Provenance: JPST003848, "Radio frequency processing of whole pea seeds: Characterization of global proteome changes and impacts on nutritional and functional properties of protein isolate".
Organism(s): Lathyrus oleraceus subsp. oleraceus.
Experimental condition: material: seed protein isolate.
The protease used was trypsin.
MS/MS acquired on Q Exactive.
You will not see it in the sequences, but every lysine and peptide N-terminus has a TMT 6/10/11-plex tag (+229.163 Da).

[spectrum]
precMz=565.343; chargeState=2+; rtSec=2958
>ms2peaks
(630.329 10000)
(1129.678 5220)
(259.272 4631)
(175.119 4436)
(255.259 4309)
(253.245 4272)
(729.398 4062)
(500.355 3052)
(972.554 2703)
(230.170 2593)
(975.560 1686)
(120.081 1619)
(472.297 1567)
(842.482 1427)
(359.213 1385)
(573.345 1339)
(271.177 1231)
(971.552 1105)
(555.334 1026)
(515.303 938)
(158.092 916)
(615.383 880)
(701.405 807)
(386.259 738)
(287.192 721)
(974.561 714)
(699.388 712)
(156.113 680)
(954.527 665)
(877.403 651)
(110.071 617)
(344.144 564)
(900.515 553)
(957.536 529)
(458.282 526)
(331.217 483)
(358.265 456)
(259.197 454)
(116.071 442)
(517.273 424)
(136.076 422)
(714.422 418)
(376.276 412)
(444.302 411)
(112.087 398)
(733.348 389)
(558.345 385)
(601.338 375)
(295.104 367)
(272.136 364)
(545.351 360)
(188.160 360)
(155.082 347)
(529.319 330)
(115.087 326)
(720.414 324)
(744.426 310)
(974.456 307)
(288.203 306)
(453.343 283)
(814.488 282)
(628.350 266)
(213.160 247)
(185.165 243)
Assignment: GVEDVILR
Confidence: firm
Next best: none in contention
PTMs: only the fixed ones
Elemental formula: C47[13C]4H89N12[15N]O15
Monoisotopic mass: 1128.6706 Da
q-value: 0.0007
Source protein: Uncharacterized protein (KIW84_072357, A0A9D4ZU88)
Residues: 111-118
Measured neutral mass: 1128.671 Da
Residues whose order the peaks leave open: none
Fragment assignments:
imm. R-NH3 112.09
y1-NH3 158.09
y1 175.12
tag ion 230.17
a1 259.20
y2-NH3 271.18
b1 287.19
y2 288.20
int(VED) 344.14
a2 358.27
b2 386.26
y4 500.36
b3 515.30
y5 615.38
b4 630.33
a5 701.41
b5 729.40
y6 744.43
a6 814.49
b6 842.48
precursor 1129.68